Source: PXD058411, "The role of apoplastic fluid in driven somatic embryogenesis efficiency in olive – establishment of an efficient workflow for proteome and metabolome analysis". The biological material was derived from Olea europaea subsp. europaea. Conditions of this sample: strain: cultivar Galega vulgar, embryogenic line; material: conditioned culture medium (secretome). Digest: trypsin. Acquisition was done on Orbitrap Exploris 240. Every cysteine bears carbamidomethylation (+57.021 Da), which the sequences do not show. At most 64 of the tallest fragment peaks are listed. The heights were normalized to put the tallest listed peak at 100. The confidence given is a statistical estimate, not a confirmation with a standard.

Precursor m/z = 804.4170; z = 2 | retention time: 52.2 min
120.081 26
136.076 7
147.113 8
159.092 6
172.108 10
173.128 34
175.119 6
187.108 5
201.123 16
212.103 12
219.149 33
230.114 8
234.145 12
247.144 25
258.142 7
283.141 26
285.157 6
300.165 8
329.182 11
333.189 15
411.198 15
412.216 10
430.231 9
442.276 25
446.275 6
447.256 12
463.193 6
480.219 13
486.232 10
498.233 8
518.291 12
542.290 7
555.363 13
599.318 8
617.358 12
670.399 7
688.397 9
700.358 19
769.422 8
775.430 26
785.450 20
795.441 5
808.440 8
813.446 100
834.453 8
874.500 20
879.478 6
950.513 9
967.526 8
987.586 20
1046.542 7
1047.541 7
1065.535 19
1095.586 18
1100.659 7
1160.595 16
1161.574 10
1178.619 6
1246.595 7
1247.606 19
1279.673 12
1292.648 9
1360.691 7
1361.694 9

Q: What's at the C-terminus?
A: K, lysine.

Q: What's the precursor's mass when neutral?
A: The expression (m/z − 1.00728) × 2 evaluates to 1606.819 Da.

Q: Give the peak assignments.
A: 147.11 -> y1 +K, 333.19 -> y2 +W, 446.28 -> y3 +I, 808.44 -> y6 +TNF, 879.48 -> y7 +A, 950.51 -> y8 +A, 1065.54 -> y9 +D, 1178.62 -> y10 +L, 1279.67 -> y11 +T, 201.12 -> b2 +SI, 329.18 -> b3 +Q, 430.23 -> b4 +T, 1047.54 -> y9-18, 1160.60 -> y10-18, 1161.57 -> y10-17, 412.22 -> b4-18, 173.13 -> a2, 120.08 -> immonium F, 159.09 -> immonium W

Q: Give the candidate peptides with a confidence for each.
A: SIQTLDAATNFIWK [probable]

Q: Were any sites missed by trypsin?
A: It has none.

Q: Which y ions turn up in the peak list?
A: y1, y2, y3, y6, y7, y8, y9, y10 and y11.

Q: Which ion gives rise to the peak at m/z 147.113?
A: The identity of the m/z 147.113 peak is y1: the last residue (K), charge 1+.